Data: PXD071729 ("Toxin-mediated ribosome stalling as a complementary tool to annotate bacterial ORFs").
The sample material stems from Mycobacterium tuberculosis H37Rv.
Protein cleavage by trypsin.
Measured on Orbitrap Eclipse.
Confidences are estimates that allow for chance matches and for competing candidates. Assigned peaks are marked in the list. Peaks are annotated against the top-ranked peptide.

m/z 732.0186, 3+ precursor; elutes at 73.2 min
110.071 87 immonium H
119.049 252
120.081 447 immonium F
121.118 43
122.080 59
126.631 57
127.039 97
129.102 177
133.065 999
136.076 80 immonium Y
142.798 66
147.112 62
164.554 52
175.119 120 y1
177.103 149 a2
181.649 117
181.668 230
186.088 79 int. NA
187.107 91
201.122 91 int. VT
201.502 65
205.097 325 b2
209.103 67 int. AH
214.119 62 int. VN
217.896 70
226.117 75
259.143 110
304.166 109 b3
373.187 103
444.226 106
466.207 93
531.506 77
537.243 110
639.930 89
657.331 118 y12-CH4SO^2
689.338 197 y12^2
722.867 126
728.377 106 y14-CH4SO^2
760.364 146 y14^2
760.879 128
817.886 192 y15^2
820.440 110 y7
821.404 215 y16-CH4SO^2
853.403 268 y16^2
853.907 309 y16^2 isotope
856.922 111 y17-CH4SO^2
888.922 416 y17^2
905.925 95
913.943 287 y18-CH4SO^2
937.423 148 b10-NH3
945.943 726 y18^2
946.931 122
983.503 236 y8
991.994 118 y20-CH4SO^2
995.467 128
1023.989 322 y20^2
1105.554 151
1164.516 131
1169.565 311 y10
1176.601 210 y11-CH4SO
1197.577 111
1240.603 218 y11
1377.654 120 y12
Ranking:
* FGVNAADAAHAGEYGQM(ox)VTLR (prob. 0.99)
Formula: C94H144N28O31S
Calculated monoisotopic mass: 2193.0273 Da
Matched intensity: 61%
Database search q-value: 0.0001
Protein's organism: Mycobacterium tuberculosis
Observed mass: 2193.034 Da
Order taken from the database: G12-E13, G15-L20